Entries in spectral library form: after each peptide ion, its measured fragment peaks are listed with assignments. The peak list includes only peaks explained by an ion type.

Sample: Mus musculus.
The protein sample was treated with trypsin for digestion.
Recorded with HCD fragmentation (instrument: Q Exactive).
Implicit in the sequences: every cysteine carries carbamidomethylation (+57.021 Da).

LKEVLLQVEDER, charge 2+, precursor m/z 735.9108
102.055 6 imm. E
158.092 3 y1-17
175.118 30 y1
185.164 5 internal VL-28
201.123 6 internal EV-28
213.159 6 internal VL
225.159 5 b2-17
229.117 6 internal EV
240.133 12 internal KE-18
242.185 40 b2
258.145 7 internal KE
304.161 79 y2
339.201 4 internal KEV-18
342.202 10 internal EVL
353.217 9 b3-18
357.212 8 internal KEV
371.228 40 b3
419.188 9 y3
442.302 7 a4
455.285 4 internal EVLL
470.262 4 internal LQVE
470.296 21 b4
548.229 13 y4
555.386 6 a5
583.382 16 b5
647.298 24 y5
679.367 14 y11(2+)
696.464 6 b6
757.343 9 y6-18
758.332 12 y6-17
775.356 37 y6
824.523 5 b7
888.440 83 y7
1001.524 84 y8
1100.592 54 y9
1211.622 10 y10-18
1229.635 100 y10
Confidence: 0.99

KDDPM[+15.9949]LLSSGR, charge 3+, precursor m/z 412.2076
86.097 100 imm. L/I
112.087 6 imm. R-17
158.092 10 y1-17
175.119 31 y1
215.114 5 y2-17
232.141 4 y2
302.126 7 b5(2+)
302.146 5 y3-17
319.173 10 y3
341.145 5 b3-18
358.179 5 internal PM[+15.9949]L
359.155 12 b3
406.204 68 y4
456.209 14 b4
501.275 4 y5-18
519.289 19 y5
539.243 13 b5-64
603.245 18 b5
632.369 6 y6
716.328 10 b6
Confidence: 0.99

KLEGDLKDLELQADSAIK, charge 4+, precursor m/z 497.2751
147.112 59 y1
201.122 48 y4-17(2+)
242.186 17 b2
256.092 29 internal ADS-18
260.196 42 y2
274.103 22 internal ADS
345.139 32 internal ADSA
371.228 16 b3
415.182 15 internal LEGD
418.265 39 y4
441.243 15 b8-18(2+)
450.244 21 b8(2+)
506.787 29 b9(2+)
533.292 54 y5
543.278 28 b5
571.310 21 b10(2+)
604.329 100 y6
628.363 17 a6
656.359 39 b6
715.355 58 y7-17
784.453 22 b7
899.480 15 b8
Confidence: 0.99